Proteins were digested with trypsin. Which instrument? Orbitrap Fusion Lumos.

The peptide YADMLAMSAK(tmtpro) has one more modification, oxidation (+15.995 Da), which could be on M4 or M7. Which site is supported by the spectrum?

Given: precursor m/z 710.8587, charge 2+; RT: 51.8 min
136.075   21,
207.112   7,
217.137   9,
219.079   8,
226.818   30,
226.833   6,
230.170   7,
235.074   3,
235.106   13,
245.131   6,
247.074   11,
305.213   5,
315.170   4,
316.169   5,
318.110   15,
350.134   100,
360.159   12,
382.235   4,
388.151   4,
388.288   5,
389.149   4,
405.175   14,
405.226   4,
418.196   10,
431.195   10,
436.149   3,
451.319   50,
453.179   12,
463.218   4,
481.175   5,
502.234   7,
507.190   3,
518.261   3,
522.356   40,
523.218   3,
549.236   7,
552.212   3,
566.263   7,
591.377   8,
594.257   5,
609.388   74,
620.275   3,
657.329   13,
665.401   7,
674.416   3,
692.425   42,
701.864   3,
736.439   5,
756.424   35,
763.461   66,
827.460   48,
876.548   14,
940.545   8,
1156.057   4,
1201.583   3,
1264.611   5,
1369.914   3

Compatible with y_4 at 756.424, y_5 at 827.460 and y_6 at 940.545: M7. Not compatible: M4. The modification is on M7: YADMLAM(ox)SAK(tmtpro).

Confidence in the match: 99%
Fragment matches: 350.134 -> b_3; 609.388 -> y_3; 763.461 -> y_5-CH4SO; 451.319 -> y_1; 827.460 -> y_5; 692.425 -> y_4-CH4SO; 522.356 -> y_2; 756.424 -> y_4; 136.075 -> imm. Y; 318.110 -> ADM internal; 876.548 -> y_6-CH4SO; 235.106 -> b_2; 360.159 -> DML internal; 453.179 -> a_4; 247.074 -> DM internal; 431.195 -> ADML internal; 217.137 -> ML-CO internal; 219.079 -> AM(ox) internal; 591.377 -> y_3-H2O; 940.545 -> y_6; 566.263 -> a_5; 207.112 -> a_2; 245.131 -> ML internal; 481.175 -> b_4; 305.213 -> whole tag; 316.169 -> MLA internal; 594.257 -> b_5; 405.226 -> y_5-H2O^2; 235.074 -> M(ox)S internal